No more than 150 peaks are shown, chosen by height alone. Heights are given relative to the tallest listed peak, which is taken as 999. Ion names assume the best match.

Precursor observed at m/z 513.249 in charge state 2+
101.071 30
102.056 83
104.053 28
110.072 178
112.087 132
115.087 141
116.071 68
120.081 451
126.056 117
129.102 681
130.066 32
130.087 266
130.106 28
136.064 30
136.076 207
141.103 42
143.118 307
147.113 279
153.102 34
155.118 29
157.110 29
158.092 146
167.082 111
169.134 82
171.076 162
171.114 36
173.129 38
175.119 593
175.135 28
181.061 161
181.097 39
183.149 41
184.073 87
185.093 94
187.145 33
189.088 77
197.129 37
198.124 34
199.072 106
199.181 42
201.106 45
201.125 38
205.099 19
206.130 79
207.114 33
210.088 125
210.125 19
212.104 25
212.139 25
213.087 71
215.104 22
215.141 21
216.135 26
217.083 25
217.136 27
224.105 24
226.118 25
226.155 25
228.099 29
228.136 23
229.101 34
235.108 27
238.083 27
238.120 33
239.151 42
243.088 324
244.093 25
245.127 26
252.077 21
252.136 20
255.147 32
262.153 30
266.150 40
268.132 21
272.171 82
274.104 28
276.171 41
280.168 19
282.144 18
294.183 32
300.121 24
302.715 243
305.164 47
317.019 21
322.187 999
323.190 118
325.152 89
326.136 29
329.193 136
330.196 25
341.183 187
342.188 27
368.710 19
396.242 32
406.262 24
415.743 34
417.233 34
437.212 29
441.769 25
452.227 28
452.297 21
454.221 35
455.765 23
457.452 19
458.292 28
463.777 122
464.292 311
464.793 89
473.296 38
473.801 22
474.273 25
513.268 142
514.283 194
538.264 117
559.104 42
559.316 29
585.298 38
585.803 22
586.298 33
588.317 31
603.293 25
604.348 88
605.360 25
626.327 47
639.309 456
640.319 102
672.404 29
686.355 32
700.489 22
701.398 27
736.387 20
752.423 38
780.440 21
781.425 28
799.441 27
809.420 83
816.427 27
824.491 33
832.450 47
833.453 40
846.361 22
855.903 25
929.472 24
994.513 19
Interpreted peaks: {"175.12": "y(1) +R", "322.19": "y(2) +F", "437.21": "y(3) +D", "538.26": "y(4) +T", "639.31": "y(5) +T", "809.42": "y(7) +GI", "217.08": "b(2) +ES", "274.10": "b(3) +G", "157.11": "y(1)-H2O", "158.09": "y(1)-NH3", "305.16": "y(2)-NH3", "199.07": "b(2)-H2O", "102.06": "a(1)", "189.09": "a(2)", "112.09": "imm R-NH3", "120.08": "imm F", "323.19": "y(2) isotope"}
Best hit: ESGITTDFR
Certainty: 99%
Bond coverage: 7 of 8 | Observed mass: 1024.483 Da | Residues the ladder does not order: E1-S2

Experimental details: Derived from Neurospora crassa. Sample conditions: strain: FGSC 2489; genotype: wild type; medium: Vogel's salts, pre-grown on 2% sucrose; treatment: cellobiose; dose: 0.5%; time: 2 minute; extract: IMAC phosphopeptide enrichment. Proteolysis was carried out with trypsin. Instrument for these spectra: Q Exactive.